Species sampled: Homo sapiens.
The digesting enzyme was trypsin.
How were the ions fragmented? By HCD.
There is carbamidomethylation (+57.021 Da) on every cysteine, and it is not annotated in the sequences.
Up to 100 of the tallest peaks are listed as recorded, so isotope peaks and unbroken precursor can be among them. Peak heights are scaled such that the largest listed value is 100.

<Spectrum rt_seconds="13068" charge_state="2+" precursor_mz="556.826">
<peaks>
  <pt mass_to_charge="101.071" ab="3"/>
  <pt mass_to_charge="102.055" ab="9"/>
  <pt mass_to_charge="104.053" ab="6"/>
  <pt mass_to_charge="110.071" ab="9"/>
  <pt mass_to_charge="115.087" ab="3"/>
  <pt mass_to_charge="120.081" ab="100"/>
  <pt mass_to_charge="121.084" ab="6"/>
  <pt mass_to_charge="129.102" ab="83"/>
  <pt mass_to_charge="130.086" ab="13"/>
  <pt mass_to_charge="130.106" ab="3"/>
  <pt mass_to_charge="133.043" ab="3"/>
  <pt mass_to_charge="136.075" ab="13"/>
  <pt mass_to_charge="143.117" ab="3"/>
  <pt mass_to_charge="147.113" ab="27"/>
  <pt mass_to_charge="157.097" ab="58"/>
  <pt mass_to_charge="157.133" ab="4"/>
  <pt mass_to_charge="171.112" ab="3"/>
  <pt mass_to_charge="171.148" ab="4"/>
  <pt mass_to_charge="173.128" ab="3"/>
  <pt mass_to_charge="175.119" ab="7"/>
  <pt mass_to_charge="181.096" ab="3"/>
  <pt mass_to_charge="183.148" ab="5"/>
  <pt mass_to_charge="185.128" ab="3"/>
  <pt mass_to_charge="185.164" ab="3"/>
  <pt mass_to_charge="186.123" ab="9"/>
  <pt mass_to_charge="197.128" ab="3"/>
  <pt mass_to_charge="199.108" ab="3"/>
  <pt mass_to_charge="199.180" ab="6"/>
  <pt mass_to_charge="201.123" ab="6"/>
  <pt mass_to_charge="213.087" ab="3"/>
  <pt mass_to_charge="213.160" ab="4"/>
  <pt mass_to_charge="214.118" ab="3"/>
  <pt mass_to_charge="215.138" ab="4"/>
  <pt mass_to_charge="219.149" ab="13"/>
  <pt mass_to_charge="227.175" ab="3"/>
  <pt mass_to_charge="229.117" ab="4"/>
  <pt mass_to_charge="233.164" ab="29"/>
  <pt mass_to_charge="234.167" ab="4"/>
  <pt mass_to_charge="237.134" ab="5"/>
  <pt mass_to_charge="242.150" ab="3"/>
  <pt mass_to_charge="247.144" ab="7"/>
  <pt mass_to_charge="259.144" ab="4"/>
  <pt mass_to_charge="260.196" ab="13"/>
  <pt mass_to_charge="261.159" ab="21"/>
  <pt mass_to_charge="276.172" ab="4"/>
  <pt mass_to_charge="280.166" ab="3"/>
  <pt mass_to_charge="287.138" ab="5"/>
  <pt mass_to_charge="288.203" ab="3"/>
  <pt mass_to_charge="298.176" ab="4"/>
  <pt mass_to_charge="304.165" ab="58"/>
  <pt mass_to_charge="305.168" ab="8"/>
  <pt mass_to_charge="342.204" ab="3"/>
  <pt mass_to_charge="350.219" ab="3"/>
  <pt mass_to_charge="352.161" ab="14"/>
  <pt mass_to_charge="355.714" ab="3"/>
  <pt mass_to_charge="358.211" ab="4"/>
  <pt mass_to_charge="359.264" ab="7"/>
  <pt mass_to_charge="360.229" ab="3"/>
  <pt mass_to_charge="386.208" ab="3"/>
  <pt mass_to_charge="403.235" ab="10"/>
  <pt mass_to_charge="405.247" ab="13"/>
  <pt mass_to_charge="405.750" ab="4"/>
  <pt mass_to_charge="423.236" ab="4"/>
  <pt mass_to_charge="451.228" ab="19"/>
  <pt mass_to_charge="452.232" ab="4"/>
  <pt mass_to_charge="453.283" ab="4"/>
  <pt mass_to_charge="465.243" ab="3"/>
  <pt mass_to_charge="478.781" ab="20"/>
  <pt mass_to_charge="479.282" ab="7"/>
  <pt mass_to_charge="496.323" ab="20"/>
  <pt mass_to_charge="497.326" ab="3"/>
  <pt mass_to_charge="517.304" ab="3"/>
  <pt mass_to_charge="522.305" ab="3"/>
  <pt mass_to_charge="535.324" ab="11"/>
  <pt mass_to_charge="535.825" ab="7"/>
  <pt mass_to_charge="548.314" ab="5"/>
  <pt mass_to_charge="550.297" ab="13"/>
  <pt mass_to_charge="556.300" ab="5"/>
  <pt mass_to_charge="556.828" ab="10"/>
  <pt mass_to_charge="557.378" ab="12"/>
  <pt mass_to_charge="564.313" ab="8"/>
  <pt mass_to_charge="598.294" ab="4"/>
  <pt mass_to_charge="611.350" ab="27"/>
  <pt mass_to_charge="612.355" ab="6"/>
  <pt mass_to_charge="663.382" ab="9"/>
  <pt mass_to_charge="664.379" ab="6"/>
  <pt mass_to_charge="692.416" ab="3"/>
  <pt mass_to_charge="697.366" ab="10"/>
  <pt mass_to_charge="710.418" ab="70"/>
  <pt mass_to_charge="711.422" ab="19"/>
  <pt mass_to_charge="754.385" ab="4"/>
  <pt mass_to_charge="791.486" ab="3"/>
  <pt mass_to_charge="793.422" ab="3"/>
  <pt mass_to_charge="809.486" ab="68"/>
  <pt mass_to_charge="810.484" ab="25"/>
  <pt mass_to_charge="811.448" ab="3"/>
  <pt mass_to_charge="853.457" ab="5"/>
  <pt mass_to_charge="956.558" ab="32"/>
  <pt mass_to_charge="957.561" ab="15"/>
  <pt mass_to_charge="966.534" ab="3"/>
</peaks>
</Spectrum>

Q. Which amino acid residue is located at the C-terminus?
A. K (lysine).

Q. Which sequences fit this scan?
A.
1. [Carbamyl]-LFVVDHVIK, probability 99%

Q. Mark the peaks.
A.
147.11	y1+
260.20	y2+
359.26	y3+
496.32	y4+
611.35	y5+
710.42	y6+
355.71	y6++
809.49	y7+
405.25	y7++
956.56	y8+
478.78	y8++
157.10	b1+
304.17	b2+
403.24	b3+
754.39	b6+
853.46	b7+
966.53	b8+
130.09	y1-NH3+
129.10	a1+
276.17	a2+
548.31	precursor-NH3++
556.83	precursor++
185.16	VI-CO internal
213.16	VI internal
219.15	FV-CO internal
237.13	HV internal
247.14	FV internal
350.22	HVI internal
352.16	VDH internal
451.23	VVDH internal
465.24	DHVI internal
110.07	immonium H
120.08	immonium F
121.08	immonium F iso1
130.11	a1+ iso1
305.17	b2+ iso1
405.75	y7++ iso1
452.23	VVDH internal iso1
479.28	y8++ iso1
497.33	y4+ iso1
612.36	y5+ iso1
711.42	y6+ iso1
810.48	y7+ iso1
957.56	y8+ iso1

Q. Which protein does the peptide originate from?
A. Ubiquitin carboxyl-terminal hydrolase 48 (USP48, Q86UV5), residues 810 to 818.

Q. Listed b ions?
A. b1, b2, b3, b6, b7 and b8.